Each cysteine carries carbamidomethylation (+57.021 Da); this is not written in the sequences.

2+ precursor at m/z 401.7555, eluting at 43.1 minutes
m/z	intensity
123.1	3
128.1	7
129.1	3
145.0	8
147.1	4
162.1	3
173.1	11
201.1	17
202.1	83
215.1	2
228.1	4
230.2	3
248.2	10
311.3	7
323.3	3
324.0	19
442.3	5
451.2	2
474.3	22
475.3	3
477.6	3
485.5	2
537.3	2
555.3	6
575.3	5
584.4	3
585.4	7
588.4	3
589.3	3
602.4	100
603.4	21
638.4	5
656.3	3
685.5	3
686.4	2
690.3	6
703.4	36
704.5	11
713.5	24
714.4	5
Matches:
#1 VTQILTK - confident
Modifications: none | Chemical formula: C36H67N9O11 | Precursor error: +0.6 ppm | Intensity explained: 59% | Bonds covered: 6 of 6 | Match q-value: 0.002 | Protein's organism: Bdellovibrio bacteriovorus | Observed mass: 801.496 Da
Peak annotations: 602.4 y5, 703.4 y6, 474.3 y4, 603.4 y5 isotope, 201.1 b2, 173.1 a2, 704.5 y6 isotope, 248.2 y2, 311.3 b3-18, 585.4 y5-17, 555.3 b5, 638.4 b6-18, 442.3 b4, 147.1 y1, 656.3 b6, 685.5 y6-18, 584.4 y5-18, 230.2 y2-18, 475.3 y4 isotope, 537.3 b5-18

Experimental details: Experimental condition: organism: Bdellovibrio bacteriovorus; material: cells; extract: sucrose gradient top fraction (soluble cytosolic proteins); method: LTQ Orbitrap Velos, CID, 120 min stepped gradient. For digestion, trypsin was used. Fragmentation = CID. The fragment scans are low resolution (about ±0.5 m/z).